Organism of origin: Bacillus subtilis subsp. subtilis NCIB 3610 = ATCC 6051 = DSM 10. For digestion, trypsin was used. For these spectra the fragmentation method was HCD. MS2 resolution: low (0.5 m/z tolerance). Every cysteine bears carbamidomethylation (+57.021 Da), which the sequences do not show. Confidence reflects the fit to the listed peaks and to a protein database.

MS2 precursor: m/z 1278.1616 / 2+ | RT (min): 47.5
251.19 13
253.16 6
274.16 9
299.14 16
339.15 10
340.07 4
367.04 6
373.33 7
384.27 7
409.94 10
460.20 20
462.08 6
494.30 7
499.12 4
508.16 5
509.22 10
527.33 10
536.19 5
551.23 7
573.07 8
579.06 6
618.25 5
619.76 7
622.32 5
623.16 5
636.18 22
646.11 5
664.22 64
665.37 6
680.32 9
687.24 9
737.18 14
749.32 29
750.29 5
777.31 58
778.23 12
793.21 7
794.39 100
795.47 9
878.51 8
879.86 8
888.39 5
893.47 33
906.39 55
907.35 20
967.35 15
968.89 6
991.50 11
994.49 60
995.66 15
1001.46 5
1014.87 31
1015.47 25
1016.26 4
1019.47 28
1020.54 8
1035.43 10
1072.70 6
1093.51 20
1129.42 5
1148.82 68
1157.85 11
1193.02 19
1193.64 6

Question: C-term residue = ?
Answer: The residue is arginine (R).

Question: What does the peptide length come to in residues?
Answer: The peptide is 25 residues long.

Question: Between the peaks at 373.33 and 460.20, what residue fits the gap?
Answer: A residue mass of 87.03, that of serine (S), matches the observed gap of 86.87.

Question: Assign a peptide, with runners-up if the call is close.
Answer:
#1 LGAGLDHLELEGEQVTVGGGYSVVR - high, 99%

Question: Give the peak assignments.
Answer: y8 at 794.39; b7 at 664.22; y10 at 994.49; b8 at 777.31; b9 at 906.39; y9 at 893.47; y19^2 at 1014.87; a8 at 749.32; b10 at 1019.47; a7 at 636.18; y4 at 460.20; y11 at 1093.51; b9 13C at 907.35; y23^2 at 1193.02; b4 at 299.14; y10 13C at 995.66; y7 at 737.18; b8 13C at 778.23; a10 at 991.50; y22^2 at 1157.85; b6-H2O at 509.22; b6 at 527.33; y2 at 274.16; y8 13C at 795.47; y6 at 680.32; b10 13C at 1020.54; a5 at 384.27; y3 at 373.33; y20^2 at 1072.70; b7 13C at 665.37; b9-H2O at 888.39; b7-H2O at 646.11; b10-H2O at 1001.46; a6 at 499.12

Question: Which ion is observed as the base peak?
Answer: That's y8 at m/z 794.39, in other words the last 8 residues (GGGYSVVR), charge 1+.